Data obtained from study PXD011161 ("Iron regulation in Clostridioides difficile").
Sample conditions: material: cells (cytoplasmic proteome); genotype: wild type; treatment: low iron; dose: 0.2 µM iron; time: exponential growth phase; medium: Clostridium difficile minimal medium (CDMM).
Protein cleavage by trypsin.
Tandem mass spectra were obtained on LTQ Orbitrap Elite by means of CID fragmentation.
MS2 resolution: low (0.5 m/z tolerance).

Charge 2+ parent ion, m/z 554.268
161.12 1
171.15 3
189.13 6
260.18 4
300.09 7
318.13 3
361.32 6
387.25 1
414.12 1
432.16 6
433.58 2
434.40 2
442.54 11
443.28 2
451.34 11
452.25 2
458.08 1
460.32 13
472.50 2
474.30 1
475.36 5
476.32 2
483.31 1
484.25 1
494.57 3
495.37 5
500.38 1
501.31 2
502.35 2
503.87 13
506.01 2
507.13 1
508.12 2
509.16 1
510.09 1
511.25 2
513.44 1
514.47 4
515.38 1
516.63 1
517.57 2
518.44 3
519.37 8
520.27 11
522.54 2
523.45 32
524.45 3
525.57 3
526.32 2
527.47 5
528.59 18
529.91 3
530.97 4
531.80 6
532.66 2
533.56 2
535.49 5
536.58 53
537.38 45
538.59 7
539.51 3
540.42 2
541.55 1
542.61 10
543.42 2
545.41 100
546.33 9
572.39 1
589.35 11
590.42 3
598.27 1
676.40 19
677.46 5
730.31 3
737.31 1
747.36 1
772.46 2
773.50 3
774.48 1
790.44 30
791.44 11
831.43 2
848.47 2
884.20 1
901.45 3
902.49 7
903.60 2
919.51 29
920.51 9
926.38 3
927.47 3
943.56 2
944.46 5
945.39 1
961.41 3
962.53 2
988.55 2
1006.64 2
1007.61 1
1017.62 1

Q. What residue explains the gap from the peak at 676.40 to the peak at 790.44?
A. The difference is 114.04, which corresponds to asparagine (N), residue mass 114.04.

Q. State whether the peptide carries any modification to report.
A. No modification to report.

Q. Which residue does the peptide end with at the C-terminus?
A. That is lysine (K).

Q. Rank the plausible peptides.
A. {"TSENSNNTIK": "99%"}

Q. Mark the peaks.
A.
- b2-H2O, 171.15
- b2, 189.13
- y2, 260.18
- b3-H2O, 300.09
- b3, 318.13
- y3, 361.32
- b4, 432.16
- y8-H2O²⁺, 451.34
- y8²⁺, 460.32
- y4, 475.36
- y4 M+1, 476.32
- b5-H2O, 501.31
- y9²⁺, 503.87
- b5, 519.37
- parent-H2O²⁺, 545.41
- y5, 589.35
- y5 M+1, 590.42
- y6, 676.40
- y6 M+1, 677.46
- b7-NH3, 730.31
- y7-NH3, 773.50
- y7-NH3 M+1, 774.48
- y7, 790.44
- y7 M+1, 791.44
- y8-H2O, 901.45
- y8-NH3, 902.49
- y8-NH3 M+1, 903.60
- y8, 919.51
- y8 M+1, 920.51
- b9-NH3, 944.46
- b9-NH3 M+1, 945.39
- b9, 961.41
- b9 M+1, 962.53

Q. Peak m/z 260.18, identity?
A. Assignment for m/z 260.18: y2, i.e. the last 2 residues (IK), charge 1+.

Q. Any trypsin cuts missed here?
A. It has none.

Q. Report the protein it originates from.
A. ABC transporter iron-family extracellular substrate-binding protein (yclQ, A0AB74QYT9), residues 32 to 41 (shared; other genes: 2).

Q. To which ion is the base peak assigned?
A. The ion at m/z 545.41 is parent-H2O²⁺, corresponding to the whole peptide after loss of water.